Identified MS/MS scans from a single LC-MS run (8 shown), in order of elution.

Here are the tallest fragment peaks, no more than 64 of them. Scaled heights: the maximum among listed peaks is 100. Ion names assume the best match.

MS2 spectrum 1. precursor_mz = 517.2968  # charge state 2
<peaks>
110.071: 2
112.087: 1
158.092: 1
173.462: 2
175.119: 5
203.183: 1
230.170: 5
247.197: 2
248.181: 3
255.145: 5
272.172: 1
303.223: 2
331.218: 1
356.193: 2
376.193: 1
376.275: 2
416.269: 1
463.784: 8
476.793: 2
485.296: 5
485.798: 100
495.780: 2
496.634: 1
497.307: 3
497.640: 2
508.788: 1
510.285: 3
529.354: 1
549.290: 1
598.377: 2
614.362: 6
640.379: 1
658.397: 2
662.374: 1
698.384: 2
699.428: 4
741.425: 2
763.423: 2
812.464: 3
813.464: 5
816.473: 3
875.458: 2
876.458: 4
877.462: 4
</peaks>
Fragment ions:
m/z 112.09: immonium R-NH3
m/z 158.09: y1-NH3+
m/z 175.12: y1+
m/z 230.17: tag ion
m/z 376.19: y3+
m/z 416.27: b2+
m/z 529.35: b3+
m/z 658.40: b4+
Putative peptide: [TMT6plex]-SVIESNR
How sure: 90%
Competing matches: none
Calculated monoisotopic mass: 1032.5767 Da
Neutral mass: 1032.579 Da

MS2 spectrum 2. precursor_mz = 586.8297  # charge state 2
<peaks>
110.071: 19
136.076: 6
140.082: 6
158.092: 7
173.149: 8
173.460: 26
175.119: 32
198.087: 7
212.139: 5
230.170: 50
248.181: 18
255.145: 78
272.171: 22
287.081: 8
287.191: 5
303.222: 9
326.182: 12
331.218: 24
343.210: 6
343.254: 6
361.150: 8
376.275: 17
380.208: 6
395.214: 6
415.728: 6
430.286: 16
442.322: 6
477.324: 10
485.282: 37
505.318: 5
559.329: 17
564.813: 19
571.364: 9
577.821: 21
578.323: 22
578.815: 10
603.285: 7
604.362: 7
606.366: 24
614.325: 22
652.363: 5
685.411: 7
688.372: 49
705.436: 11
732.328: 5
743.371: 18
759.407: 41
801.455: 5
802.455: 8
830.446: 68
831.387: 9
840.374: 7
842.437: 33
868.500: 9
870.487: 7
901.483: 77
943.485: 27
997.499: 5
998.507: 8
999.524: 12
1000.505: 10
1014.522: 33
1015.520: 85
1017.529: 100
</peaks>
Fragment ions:
m/z 158.09: y1-NH3+
m/z 175.12: y1+
m/z 230.17: tag ion
m/z 255.15: y2-NH3+
m/z 272.17: y2+
m/z 303.22: a1+
m/z 326.18: y3-NH3+
m/z 331.22: b1+
m/z 343.21: y3+
m/z 430.29: b2+
m/z 485.28: y5+
m/z 559.33: b3+
m/z 577.82: precursor-H2O++
m/z 578.32: precursor-H2O++ 13C
m/z 614.33: y6+
m/z 688.37: b4+
m/z 743.37: y7+
m/z 759.41: b5+
m/z 802.46: a6+
m/z 830.45: b6+
m/z 842.44: y8+
m/z 901.48: b7+
Putative peptide: [TMT6plex]-TVEEAAAPR
How sure: 99%
Competing matches: none
Calculated monoisotopic mass: 1171.6400 Da
Neutral mass: 1171.645 Da

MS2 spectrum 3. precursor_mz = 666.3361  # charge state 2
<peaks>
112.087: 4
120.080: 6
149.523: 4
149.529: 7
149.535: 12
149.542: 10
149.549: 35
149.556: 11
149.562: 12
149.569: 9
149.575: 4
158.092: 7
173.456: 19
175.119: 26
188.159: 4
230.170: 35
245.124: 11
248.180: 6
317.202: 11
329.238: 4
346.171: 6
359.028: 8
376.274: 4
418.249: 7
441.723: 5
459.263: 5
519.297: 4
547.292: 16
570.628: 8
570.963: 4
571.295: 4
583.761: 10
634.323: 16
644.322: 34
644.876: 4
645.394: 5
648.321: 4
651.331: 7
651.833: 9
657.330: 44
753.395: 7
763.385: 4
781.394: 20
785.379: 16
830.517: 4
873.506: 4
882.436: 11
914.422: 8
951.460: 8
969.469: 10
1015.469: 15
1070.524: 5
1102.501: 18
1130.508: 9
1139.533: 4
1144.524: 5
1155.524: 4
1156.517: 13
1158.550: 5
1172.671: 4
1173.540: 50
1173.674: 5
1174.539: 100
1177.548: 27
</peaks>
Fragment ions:
m/z 112.09: immonium R-NH3
m/z 120.08: immonium F
m/z 158.09: y1-NH3+
m/z 175.12: y1+
m/z 230.17: tag ion
m/z 245.12: y2-NH3+
m/z 317.20: b1+
m/z 346.17: y3-NH3+
m/z 418.25: b2+
m/z 519.30: a3+
m/z 547.29: b3+
m/z 634.32: b4+
m/z 657.33: precursor-H2O++
m/z 753.40: a5+
m/z 763.39: b5-H2O+
m/z 781.39: b5+
m/z 785.38: y7+
m/z 882.44: b6+
m/z 914.42: y8+
m/z 951.46: b7-H2O+
m/z 969.47: b7+
m/z 1015.47: y9+
m/z 1070.52: b8+
m/z 1139.53: b9-H2O+
Putative peptide: [TMT6plex]-STESFTSTSR
How sure: 99%
Competing matches: none
Calculated monoisotopic mass: 1330.6568 Da
Neutral mass: 1330.658 Da

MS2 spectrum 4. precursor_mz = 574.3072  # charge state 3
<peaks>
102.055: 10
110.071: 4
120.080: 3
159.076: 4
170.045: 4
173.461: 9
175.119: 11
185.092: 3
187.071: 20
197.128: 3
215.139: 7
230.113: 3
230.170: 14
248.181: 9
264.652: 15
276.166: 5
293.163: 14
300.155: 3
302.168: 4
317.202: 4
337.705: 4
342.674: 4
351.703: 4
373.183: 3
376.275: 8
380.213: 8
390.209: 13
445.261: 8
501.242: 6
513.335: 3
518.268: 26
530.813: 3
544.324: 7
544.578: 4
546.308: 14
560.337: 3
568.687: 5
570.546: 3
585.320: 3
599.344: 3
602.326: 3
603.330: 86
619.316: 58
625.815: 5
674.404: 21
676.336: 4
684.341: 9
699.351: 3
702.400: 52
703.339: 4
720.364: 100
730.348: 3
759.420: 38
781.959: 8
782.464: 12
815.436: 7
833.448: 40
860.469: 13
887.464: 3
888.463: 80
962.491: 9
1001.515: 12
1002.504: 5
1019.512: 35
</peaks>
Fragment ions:
m/z 102.06: immonium E
m/z 159.08: int(TG)
m/z 175.12: y1+
m/z 187.07: int(GE)
m/z 197.13: int(LT-H2O)
m/z 215.14: int(LT)
m/z 230.11: int(QT)
m/z 230.17: tag ion
m/z 276.17: y2+
m/z 300.16: int(GEL)
m/z 317.20: b1+
m/z 373.18: y3-NH3+
m/z 390.21: y3+
m/z 445.26: b2+
m/z 501.24: y4-NH3+
m/z 518.27: y4+
m/z 546.31: b3+
m/z 585.32: b4-H2O+
m/z 603.33: b4+
m/z 619.32: y5+
m/z 674.40: a5+
m/z 702.40: b5+
m/z 703.34: y6-NH3+
m/z 720.36: y6+
m/z 759.42: b6+
m/z 815.44: y7-H2O+
m/z 833.45: y7+
m/z 860.47: a7+
m/z 888.46: b7+
m/z 962.49: y8+
m/z 1019.51: y9+
Putative peptide: [TMT6plex]-SQTGVGELTTQNTR
How sure: 99%
Competing matches: none
Calculated monoisotopic mass: 1719.8954 Da
Neutral mass: 1719.900 Da

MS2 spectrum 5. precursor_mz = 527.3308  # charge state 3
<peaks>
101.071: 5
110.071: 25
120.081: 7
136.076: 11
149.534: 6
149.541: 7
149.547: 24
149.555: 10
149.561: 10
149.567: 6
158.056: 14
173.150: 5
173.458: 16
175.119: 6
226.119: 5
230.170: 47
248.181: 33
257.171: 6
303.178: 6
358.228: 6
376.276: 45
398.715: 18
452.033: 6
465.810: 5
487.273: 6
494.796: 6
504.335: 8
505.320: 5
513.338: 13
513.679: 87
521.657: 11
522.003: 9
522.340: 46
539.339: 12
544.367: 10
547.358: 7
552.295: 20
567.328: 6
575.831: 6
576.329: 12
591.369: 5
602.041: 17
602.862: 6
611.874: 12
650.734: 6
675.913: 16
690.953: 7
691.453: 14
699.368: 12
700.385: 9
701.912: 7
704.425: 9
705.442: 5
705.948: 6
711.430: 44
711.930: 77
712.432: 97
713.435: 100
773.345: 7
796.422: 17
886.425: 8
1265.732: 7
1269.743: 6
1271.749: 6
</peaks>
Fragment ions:
m/z 101.07: immonium Q
m/z 120.08: immonium F
m/z 230.17: tag ion
m/z 358.23: b1+
m/z 376.28: y1+
m/z 487.27: b2+
m/z 521.66: precursor-NH3+++
m/z 547.36: y5++
m/z 602.86: b6++
m/z 611.87: y6++
m/z 700.39: b4+
Putative peptide: [TMT6plex]-QENVFK[TMT6plex]K[TMT6plex]
How sure: 90%
Competing matches: none
Calculated monoisotopic mass: 1578.9702 Da
Neutral mass: 1578.971 Da

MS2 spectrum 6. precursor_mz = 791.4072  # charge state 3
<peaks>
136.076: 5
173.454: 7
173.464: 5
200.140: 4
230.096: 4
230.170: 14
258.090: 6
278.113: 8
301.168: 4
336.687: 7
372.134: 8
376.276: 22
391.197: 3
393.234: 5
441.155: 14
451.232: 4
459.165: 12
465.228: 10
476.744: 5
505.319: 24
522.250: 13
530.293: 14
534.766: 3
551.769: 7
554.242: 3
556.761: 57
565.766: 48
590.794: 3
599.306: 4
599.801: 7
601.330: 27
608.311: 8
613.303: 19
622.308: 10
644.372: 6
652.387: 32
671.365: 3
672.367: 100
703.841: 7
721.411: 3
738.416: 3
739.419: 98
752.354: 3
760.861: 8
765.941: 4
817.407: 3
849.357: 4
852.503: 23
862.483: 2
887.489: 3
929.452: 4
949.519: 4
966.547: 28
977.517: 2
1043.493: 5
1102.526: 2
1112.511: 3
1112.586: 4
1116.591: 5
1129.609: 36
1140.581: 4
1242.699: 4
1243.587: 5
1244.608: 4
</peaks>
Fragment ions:
m/z 136.08: immonium Y
m/z 230.10: int(PC[Carbamidomethyl]-CO)
m/z 230.17: tag ion
m/z 258.09: int(PC[Carbamidomethyl])
m/z 278.11: int(YN)
m/z 301.17: b3++
m/z 336.69: b4++
m/z 372.13: int(PC[Carbamidomethyl]N)
m/z 376.28: y1+
m/z 391.20: int(IYN)
m/z 393.23: b1+
m/z 459.17: int(PC[Carbamidomethyl]NS)
m/z 465.23: b6++
m/z 505.32: y2+
m/z 522.25: b7++
m/z 530.29: b2+
m/z 556.76: b8-H2O++
m/z 565.77: b8++
m/z 601.33: b3+
m/z 613.30: b9-H2O++
m/z 622.31: b9++
m/z 644.37: a4+
m/z 652.39: y3+
m/z 672.37: b4+
m/z 703.84: b10++
m/z 721.41: y4-H2O+
m/z 739.42: y4+
m/z 752.35: b11-NH3++
m/z 760.86: b11++
m/z 817.41: b12++
m/z 852.50: y5+
m/z 929.45: b6+
m/z 949.52: y6-NH3+
m/z 966.55: y6+
m/z 1043.49: b7+
m/z 1112.51: b8-H2O+
m/z 1112.59: y7-NH3+
m/z 1129.61: y7+
m/z 1242.70: y8+
Putative peptide: [TMT6plex]-YHAAPC[Carbamidomethyl]NSIYNISFEK[TMT6plex]
How sure: 99%
Competing matches: none
Calculated monoisotopic mass: 2371.2036 Da
Neutral mass: 2371.200 Da

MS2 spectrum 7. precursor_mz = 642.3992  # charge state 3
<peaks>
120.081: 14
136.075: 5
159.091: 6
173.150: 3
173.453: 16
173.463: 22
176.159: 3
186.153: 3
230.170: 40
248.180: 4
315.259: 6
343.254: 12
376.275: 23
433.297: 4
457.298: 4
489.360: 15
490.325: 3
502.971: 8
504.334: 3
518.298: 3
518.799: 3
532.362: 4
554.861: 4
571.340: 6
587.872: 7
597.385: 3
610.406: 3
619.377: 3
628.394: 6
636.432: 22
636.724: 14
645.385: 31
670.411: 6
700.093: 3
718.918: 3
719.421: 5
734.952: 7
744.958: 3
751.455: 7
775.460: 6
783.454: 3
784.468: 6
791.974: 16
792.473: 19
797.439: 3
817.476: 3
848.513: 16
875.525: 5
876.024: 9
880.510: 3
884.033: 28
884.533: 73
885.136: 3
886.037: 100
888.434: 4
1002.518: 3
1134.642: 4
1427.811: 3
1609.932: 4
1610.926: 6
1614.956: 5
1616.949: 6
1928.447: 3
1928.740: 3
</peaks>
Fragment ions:
m/z 120.08: immonium F
m/z 230.17: tag ion
m/z 315.26: a1+
m/z 343.25: b1+
m/z 376.28: y1+
m/z 457.30: b2+
m/z 489.36: y2+
m/z 554.86: y5++
m/z 571.34: b3+
m/z 587.87: b6++
m/z 628.39: y6++
m/z 636.43: y3+
m/z 636.72: precursor-NH3+++
m/z 645.39: b7++
m/z 670.41: b4+
m/z 718.92: b8++
m/z 719.42: b8++ 13C
m/z 734.95: y8++
m/z 751.46: y4+
m/z 775.46: b9++
m/z 783.45: y9-NH3++
m/z 791.97: y9++
m/z 792.47: y9++ 13C
m/z 817.48: b5+
Putative peptide: [TMT6plex]-INNVFK[TMT6plex]DFLK[TMT6plex]
How sure: 99%
Competing matches: none
Calculated monoisotopic mass: 1924.1755 Da
Neutral mass: 1924.176 Da

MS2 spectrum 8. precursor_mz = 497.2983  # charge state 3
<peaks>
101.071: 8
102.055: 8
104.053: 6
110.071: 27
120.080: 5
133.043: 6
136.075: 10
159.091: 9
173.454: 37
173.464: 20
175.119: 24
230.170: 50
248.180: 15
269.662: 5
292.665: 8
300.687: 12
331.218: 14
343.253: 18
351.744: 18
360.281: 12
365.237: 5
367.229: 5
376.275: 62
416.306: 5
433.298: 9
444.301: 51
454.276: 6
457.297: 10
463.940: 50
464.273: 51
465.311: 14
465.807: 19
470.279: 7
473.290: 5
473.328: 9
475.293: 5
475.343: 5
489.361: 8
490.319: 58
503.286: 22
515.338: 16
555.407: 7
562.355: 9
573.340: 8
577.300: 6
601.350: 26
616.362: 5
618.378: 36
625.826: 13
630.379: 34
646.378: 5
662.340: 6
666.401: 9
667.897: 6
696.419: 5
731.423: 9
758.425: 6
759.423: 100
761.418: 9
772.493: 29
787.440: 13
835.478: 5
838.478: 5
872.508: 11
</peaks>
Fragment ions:
m/z 101.07: immonium Q
m/z 102.06: immonium E
m/z 159.09: immonium W
m/z 230.17: tag ion
m/z 331.22: b1+
m/z 376.28: y1+
m/z 416.31: a2+
m/z 444.30: b2+
m/z 473.29: y2-NH3+
m/z 490.32: y2+
m/z 601.35: y3-NH3+
m/z 618.38: y3+
m/z 630.38: b3+
m/z 759.42: b4+
m/z 872.51: b5+
Putative peptide: [TMT6plex]-TLWEIQNK[TMT6plex]
How sure: 99%
Competing matches: none
Calculated monoisotopic mass: 1488.8706 Da
Neutral mass: 1488.873 Da

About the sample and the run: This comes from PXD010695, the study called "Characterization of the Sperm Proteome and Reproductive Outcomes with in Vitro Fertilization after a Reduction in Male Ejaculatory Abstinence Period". Sample: Homo sapiens. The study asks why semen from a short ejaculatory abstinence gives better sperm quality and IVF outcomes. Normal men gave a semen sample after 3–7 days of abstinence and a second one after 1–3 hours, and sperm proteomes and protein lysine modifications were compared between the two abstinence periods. Sample conditions: material: sperm from semen; clinical group: normal. Proteins were digested with trypsin. Acquired on Orbitrap Fusion with HCD.